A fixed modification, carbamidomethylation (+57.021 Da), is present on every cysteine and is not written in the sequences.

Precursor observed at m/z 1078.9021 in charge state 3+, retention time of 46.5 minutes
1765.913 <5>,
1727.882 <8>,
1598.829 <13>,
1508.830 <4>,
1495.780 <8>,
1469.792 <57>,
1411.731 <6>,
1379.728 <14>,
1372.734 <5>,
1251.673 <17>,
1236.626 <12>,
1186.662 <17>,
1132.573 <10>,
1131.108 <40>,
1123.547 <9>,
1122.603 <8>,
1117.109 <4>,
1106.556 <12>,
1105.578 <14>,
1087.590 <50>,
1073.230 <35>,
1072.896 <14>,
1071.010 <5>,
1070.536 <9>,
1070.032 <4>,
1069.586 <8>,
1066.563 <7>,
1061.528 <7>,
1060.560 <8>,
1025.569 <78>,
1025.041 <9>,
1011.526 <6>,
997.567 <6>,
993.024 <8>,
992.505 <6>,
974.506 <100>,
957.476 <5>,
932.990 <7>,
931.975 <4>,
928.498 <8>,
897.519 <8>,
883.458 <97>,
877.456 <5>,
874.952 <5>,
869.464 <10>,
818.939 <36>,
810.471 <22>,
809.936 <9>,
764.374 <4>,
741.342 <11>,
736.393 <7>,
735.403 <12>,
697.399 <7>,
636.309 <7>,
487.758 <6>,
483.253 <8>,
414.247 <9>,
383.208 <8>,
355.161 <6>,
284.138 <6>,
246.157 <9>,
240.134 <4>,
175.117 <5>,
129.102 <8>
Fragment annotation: y8 974.506 | b16++ 883.458 | b10 1025.569 | y12 1469.792 | y9 1087.590 | b20++ 1131.108 | b15++ 818.939 | parent-NH3+++ 1073.230 | b8 810.471 | b12 1251.673 | y10 1186.662 | parent-H2O+++ 1072.896 | b13 1379.728 | y18++ 1105.578 | y13 1598.829 | y12++ 735.403 | int PEQKEE 741.342 | b15-H2O++ 809.936 | b18++ 1025.041 | y2 246.157 | b4 414.247 | y9-H2O 1069.586 | b20-NH3++ 1122.603 | b9 897.519 | int PWV 383.208 | y14 1727.882 | y15++ 928.498 | y5 636.309 | b7 697.399 | int QPE 355.161 | int PW 284.138 | y8++ 487.758 | y16++ 992.505 | b16-NH3++ 874.952 | b16 1765.913 | y8-NH3 957.476 | y11 1372.734 | y1 175.117 | y7 877.456 | b17++ 931.975 | b3-H2O 240.134 | y6 764.374
ID: GISRPSVISQPEQKEEPWVLPLQNFEAR [0.99]
Elemental formula: C145H228N40O44
Calculated monoisotopic mass: 3233.6833 Da
Mass error: +0.4 ppm
Bonds covered: 19 of 27
Measured neutral mass: 3233.684 Da
Order taken from the database: G1-R4, P5-V7, P11-E12, N24-E26

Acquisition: The sample: run type: standard. Fragmentation: HCD. Source: synthetic peptides.